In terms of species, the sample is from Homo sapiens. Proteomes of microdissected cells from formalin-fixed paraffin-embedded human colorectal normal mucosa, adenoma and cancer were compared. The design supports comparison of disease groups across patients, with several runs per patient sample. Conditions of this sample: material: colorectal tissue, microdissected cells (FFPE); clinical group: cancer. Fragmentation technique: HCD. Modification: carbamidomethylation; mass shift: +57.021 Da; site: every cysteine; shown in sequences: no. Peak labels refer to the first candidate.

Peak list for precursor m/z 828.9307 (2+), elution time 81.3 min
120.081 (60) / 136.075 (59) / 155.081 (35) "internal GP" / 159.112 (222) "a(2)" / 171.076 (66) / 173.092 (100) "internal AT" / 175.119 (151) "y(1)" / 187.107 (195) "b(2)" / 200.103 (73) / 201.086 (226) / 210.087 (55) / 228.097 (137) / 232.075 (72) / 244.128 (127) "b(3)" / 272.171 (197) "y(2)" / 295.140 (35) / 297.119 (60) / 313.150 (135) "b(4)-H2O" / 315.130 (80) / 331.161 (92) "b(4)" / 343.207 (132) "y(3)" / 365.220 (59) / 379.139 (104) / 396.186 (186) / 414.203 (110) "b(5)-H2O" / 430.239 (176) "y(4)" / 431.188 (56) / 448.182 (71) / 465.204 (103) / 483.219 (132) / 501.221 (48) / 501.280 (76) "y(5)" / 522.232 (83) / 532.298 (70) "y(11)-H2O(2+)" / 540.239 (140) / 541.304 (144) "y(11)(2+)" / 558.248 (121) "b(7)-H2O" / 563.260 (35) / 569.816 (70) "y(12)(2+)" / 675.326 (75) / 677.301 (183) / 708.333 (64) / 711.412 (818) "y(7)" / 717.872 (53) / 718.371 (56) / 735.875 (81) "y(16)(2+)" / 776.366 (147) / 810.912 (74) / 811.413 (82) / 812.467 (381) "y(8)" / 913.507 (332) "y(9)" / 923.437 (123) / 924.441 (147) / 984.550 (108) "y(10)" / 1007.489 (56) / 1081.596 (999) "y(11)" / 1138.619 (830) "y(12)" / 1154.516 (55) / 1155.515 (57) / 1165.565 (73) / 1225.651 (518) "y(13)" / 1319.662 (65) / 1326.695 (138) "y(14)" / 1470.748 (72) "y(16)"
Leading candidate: SVGSTSGPATTPLASAPR - almost certain, 99%
Modifications: none | Calculated mass: 1655.8479 Da | Error: -0.6 ppm | Intensity explained: 66% | Taxon: Homo sapiens | Neutral mass: 1655.847 Da | Stretches of unproven order: S1-V2, P12-L13